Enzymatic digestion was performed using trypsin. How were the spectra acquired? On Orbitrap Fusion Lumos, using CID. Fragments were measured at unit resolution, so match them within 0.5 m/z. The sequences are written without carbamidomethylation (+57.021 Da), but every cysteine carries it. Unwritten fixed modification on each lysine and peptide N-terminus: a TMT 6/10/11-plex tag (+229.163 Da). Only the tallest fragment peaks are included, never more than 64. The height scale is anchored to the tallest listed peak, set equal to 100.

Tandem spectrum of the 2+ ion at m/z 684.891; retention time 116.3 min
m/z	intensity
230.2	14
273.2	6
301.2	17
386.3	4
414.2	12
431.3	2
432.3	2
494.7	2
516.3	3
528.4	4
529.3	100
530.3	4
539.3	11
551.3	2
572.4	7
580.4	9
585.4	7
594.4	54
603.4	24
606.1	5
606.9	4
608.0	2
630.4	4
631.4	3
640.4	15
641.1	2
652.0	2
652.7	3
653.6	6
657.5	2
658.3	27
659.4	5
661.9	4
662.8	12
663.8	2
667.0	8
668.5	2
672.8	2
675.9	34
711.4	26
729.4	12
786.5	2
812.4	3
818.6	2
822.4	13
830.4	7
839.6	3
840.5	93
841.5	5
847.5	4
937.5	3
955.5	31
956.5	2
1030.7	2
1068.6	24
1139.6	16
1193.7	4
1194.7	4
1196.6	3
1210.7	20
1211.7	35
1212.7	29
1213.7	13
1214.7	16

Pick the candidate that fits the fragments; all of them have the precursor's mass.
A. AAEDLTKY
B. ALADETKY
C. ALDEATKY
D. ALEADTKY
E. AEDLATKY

Best fit: C

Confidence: 0.99
Annotated peaks:
529.3: b3
840.5: y5
594.4: b7++
675.9: precursor-H2O++
955.5: y6
658.3: b4
711.4: y4
1068.6: y7
301.2: b1
640.4: y3
822.4: y5-H2O
414.2: b2
729.4: b5
539.3: y2
830.4: b6
273.2: a1
841.5: y5 M+1
659.4: b4 M+1
630.4: a4
386.3: a2
530.3: b3 M+1
937.5: y6-H2O
812.4: b6-H2O
956.5: y6 M+1